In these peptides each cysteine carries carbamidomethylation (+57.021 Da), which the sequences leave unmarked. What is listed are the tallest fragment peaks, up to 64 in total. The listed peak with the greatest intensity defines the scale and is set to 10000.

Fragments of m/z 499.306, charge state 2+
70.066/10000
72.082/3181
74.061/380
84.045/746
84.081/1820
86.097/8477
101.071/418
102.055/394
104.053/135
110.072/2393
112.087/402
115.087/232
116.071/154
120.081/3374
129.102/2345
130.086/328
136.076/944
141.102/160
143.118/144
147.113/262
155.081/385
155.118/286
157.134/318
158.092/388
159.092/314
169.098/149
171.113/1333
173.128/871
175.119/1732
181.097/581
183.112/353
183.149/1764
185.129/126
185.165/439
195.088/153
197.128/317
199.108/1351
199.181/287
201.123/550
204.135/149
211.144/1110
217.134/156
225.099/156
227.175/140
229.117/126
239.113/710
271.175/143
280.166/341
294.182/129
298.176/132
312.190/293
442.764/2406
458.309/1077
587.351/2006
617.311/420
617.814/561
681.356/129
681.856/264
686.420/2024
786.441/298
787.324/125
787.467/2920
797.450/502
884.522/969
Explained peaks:
y1 +R	175.119
y4 +GLL	458.309
y5 +E	587.351
y5++	294.182
y6 +V	686.420
y7 +T	787.467
y8 +P	884.522
y8++	442.764
b2 +LP	211.144
b3 +T	312.190
y1-NH3	158.092
y2-NH3	271.175
a2	183.149
internal GL-CO	143.118
internal GL	171.113
internal TV-CO	173.128
internal PT-H2O	181.097
internal TV-H2O	183.112
internal PT	199.108
internal LL-CO	199.181
internal TV	201.123
internal LL	227.175
internal VE	229.117
internal PTV-H2O	280.166
internal PTV	298.176
imm(P)	70.066
imm(V)	72.082
imm(T)	74.061
imm(E-H2O)	84.045
imm(L/I)	86.097
imm(E)	102.055
imm(R-NH3)	112.087
Shortlist:
#1 LPTVEGLLR | 99%
Molecular formula: C45H80N12O13; Calculated mass: 996.5968 Da; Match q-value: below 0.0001; Protein match: DNA helicase (MXAN_0520, Q1DEY4); Neutral mass: 996.597 Da

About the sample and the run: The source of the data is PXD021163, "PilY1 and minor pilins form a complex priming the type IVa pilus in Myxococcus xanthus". The analysed material came from Myxococcus xanthus DK 1622. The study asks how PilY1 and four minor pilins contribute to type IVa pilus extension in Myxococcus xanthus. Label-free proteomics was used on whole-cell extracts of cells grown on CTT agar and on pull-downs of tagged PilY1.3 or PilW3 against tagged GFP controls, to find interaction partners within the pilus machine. The sample: strain: DK1622 derivative. Protein cleavage by trypsin. For these measurements the instrument was Q Exactive.